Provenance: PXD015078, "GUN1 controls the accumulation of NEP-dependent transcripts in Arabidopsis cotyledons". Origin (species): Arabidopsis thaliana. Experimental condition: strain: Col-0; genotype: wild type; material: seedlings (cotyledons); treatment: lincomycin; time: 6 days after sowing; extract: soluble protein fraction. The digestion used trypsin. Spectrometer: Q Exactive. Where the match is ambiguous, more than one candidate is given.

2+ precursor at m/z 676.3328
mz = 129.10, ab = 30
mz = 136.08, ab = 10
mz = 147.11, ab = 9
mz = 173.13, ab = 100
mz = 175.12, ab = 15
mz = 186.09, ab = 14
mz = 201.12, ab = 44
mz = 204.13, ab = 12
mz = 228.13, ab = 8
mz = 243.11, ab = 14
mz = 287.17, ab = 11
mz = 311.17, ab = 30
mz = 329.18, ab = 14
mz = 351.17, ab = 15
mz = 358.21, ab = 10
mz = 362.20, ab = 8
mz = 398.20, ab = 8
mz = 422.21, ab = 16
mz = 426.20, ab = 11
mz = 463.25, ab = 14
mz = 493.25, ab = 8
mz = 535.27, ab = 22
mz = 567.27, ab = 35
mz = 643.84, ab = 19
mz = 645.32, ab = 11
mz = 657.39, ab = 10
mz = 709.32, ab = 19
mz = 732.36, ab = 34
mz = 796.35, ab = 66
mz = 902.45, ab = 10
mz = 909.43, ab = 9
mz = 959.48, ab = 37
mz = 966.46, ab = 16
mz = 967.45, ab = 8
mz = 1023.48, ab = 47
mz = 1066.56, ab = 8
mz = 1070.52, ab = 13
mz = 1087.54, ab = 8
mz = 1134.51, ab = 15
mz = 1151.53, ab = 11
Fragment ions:
y1 +K	147.11
y2 +G	204.13
y3 +M(+15.99)	351.17
y4 +A	422.21
y5 +A	493.25
y7 +S(+27.99)T	709.32
y8 +S	796.35
y9 +I	909.43
y10 +G	966.46
y11 +G	1023.48
y12 +Q	1151.53
b2 +TV	201.12
b3 +Q	329.18
y1-H2O	129.10
y3-CH4SO	287.17
y4-CH4SO	358.21
y7-CH4SO	645.32
y8-CH4SO	732.36
y11-CH4SO	959.48
y12-CH4SO	1087.54
y12-NH3	1134.51
y12-H2O 2+	567.27
b3-H2O	311.17
b5-NH3	426.20
a2	173.13
int QG	186.09
int VQ	228.13
int QGG	243.11
Assignment: TVQGGISS(+27.99)TAAM(+15.99)GK
Assignment confidence: medium
Not ruled out: TVQGGISST(+27.99)AAM(+15.99)GK, very low
Positional isomers that this scan does not fully resolve.